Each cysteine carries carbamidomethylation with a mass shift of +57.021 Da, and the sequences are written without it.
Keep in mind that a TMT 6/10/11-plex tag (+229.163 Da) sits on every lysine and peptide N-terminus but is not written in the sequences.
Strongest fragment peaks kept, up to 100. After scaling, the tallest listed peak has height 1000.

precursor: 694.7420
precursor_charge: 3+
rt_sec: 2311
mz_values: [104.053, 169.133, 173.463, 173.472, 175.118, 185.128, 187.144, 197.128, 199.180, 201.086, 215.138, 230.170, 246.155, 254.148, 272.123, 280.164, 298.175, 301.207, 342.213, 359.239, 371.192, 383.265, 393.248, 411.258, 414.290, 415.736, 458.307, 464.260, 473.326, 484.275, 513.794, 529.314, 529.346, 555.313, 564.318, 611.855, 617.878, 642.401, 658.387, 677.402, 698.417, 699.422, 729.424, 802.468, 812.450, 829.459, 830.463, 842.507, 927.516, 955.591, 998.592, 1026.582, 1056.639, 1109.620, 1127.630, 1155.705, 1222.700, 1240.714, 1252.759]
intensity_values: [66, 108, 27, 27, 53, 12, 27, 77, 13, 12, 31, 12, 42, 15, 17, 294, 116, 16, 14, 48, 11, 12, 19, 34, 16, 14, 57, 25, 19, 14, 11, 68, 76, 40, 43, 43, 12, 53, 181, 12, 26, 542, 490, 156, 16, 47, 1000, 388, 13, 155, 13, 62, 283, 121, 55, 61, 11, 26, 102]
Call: ALDLGMPVTLIAEAVLAR
How sure: very high
Modifications: only the fixed ones
Calculated monoisotopic mass: 2081.2121 Da
Species: Chaetomium thermophilum
Measured neutral mass: 2081.204 Da
Order not fixed by the main ion series: none
Ions assigned: [(830.463, "b6"), (699.422, "b5"), (729.424, "y7"), (842.507, "y8"), (280.164, "internal-PVT-H2O"), (1056.639, "y10"), (658.387, "y6"), (802.468, "a6"), (955.591, "y9"), (1109.620, "b9-H2O"), (298.175, "internal-PVT"), (169.133, "internal-PV-CO"), (1252.759, "y12"), (197.128, "internal-PV"), (529.346, "y5"), (529.314, "b3"), (104.053, "Imm-M"), (1026.582, "b8"), (1155.705, "y11"), (458.307, "y4"), (1127.630, "b9"), (175.118, "y1"), (642.401, "b4"), (359.239, "y3"), (246.155, "y2"), (411.258, "internal-PVTL"), (215.138, "internal-TL"), (187.144, "internal-TL-CO"), (1240.714, "b10"), (272.123, "internal-AEA"), (414.290, "b2"), (301.207, "b1"), (812.450, "b6-H2O"), (342.213, "y3-NH3"), (998.592, "a8"), (927.516, "b7"), (230.170, "cleaved tag"), (185.128, "internal-IA"), (617.878, "y12-H2O(2+)"), (201.086, "internal-AE"), (1222.700, "b10-H2O"), (371.192, "internal-AEAV")]

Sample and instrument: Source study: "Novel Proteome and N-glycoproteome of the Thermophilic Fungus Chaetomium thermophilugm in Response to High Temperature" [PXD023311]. Source organism: Thermochaetoides thermophila. Sample conditions: strain: CGMCC 3.17990; material: mycelium; medium: CCM medium; time: 3 days growth; temperature: 30, 50 and 55 °C mixed in one TMT set; fraction: 7. Protein digestion was performed with trypsin. MS2 spectra: HCD, acquired on Q Exactive Plus.